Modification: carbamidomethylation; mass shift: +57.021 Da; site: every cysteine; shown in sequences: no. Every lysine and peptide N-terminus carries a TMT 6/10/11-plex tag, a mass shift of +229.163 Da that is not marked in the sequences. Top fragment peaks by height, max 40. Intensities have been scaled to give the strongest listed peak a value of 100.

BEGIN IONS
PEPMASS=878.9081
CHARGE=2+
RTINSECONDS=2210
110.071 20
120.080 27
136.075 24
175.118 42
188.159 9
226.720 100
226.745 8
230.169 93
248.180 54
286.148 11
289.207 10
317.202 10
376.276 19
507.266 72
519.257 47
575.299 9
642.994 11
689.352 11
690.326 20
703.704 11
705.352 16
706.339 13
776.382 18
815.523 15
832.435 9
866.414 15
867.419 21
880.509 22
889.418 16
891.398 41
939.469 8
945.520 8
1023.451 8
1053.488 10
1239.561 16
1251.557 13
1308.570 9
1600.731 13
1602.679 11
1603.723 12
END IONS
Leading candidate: SSDWADMIDGFQR
Posterior probability: 99%
Molecular formula: C73[13C]4H114N19[15N]O25S | Theoretical neutral mass: 1755.8089 Da | Precursor error: -4.1 ppm | Measured neutral mass: 1755.802 Da | Residues whose order the peaks leave open: S2-D3, M7-D9, G10-Q12
Peak identities:
- 230.169: whole tag
- 507.266: y4
- 519.257: b3
- 175.118: y1
- 891.398: b6
- 120.080: imm. F
- 776.382: b5
- 705.352: b4
- 866.414: y7
- 286.148: y2-NH3
- 317.202: b1
- 289.207: a1

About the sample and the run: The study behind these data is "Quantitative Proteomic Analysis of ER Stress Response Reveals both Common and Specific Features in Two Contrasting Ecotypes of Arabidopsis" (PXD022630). Source organism: Arabidopsis thaliana. Experimental condition: material: whole seedlings. Protease used: trypsin. Setup: Q Exactive, HCD.